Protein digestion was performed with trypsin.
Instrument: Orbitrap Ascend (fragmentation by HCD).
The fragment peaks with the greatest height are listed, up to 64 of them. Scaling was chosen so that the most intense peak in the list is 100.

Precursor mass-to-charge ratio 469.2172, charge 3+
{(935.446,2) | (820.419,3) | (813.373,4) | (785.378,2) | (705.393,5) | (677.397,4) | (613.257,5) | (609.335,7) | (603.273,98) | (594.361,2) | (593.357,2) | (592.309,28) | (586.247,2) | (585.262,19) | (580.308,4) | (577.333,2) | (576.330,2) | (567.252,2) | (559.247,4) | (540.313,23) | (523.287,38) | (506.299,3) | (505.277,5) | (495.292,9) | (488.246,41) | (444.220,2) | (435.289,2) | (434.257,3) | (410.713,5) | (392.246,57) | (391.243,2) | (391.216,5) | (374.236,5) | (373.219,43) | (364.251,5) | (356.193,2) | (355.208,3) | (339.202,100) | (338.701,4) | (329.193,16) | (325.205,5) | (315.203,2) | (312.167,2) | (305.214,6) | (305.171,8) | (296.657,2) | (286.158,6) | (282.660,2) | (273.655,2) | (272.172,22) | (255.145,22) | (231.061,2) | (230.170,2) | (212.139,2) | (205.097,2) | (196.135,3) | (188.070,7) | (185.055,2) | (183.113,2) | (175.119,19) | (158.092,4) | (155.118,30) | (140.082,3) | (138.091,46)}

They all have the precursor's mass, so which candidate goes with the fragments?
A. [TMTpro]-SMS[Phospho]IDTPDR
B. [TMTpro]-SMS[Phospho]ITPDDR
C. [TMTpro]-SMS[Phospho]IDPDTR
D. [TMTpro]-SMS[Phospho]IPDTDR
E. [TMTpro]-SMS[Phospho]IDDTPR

[TMTpro]-SMS[Phospho]IDDTPR, labeled E.

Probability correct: 99%
What each peak is: 158.09 y1-NH3 | 175.12 y1 | 231.06 int(DD) | 255.15 y2-NH3 | 272.17 y2 | 305.21 tag ion | 355.21 y3-H2O | 356.19 y3-NH3 | 364.25 a1 | 373.22 y3 | 392.25 b1 | 488.25 y4 | 495.29 a2 | 505.28 b2-H2O | 523.29 b2 | 585.26 y5-H2O | 586.25 y5-NH3 | 592.31 b3-H3PO4 | 603.27 y5 | 705.39 b4-H3PO4 | 785.38 y7-H3PO4 | 820.42 b5-H3PO4 | 935.45 b6-H3PO4